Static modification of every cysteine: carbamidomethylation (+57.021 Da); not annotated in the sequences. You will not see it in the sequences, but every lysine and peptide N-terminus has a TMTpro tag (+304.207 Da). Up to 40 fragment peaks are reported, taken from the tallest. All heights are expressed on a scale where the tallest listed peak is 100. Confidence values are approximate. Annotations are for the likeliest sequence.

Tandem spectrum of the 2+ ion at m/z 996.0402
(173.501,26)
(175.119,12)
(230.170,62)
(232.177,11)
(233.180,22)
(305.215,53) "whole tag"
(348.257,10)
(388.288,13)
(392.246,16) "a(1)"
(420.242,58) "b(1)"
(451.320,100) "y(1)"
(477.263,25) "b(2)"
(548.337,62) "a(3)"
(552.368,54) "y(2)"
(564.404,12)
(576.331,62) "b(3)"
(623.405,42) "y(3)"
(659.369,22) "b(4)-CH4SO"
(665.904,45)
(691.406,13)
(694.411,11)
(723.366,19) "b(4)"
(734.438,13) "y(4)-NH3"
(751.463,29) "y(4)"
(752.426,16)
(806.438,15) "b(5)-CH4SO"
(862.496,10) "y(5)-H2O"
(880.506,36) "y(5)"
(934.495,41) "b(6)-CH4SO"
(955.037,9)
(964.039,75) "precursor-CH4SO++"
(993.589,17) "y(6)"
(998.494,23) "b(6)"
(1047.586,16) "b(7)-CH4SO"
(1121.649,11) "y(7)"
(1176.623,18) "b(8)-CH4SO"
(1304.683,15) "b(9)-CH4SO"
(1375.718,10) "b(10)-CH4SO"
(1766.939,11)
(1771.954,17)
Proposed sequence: DGVM(ox)FQIEQATK - 99%
Modified residues: oxidation on M4; Elemental formula: C75[13C]14H145N17[15N]4O27S; Share of listed intensity explained: 74%; Protein match: Mammalian ependymin-related protein 1 (Epdr1, Q5XII0); Position in protein: 100-111; Residues whose order the peaks leave open: none

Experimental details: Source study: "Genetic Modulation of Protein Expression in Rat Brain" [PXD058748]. The sample material stems from Rattus norvegicus. Recorded for this sample: material: whole brain. enzyme=trypsin. Fragmentation by HCD; spectra measured on Orbitrap Fusion.